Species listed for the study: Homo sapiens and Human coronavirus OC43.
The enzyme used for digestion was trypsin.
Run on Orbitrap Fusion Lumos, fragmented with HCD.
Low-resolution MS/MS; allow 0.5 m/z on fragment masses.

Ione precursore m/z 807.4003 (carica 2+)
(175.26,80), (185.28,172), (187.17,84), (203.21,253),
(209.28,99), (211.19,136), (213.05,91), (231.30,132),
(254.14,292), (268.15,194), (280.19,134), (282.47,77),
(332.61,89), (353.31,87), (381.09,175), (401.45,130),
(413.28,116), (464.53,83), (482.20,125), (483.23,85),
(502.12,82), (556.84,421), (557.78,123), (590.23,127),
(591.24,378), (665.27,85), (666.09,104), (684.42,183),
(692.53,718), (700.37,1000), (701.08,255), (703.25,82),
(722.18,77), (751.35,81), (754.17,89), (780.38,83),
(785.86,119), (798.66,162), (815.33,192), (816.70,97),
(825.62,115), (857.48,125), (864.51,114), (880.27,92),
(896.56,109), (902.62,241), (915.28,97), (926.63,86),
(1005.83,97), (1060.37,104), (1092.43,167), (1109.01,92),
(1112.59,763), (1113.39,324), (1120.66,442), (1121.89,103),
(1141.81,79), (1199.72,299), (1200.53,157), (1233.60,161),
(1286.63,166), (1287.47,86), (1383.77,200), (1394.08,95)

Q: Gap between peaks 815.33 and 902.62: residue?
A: The gap comes to 87.29. The residue that fits is serine (S), residue mass 87.03.

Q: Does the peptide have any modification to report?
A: Nope.

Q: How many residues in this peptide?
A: 15 amino acid residues.

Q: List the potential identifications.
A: TEPSSPLSDPSDIIR (0.99)

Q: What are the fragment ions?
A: 175.26: y1, 401.45: y3, 700.37: y6, 815.33: y7, 902.62: y8, 1112.59: y10, 556.84: y10++, 1199.72: y11, 1286.63: y12, 1383.77: y13, 692.53: y13++, 231.30: b2, 502.12: b5, 591.24: y11-H2O++, 213.05: b2-H2O, 203.21: a2, 798.66: precursor-H2O++, 1200.53: y11 13C, 1287.47: y12 13C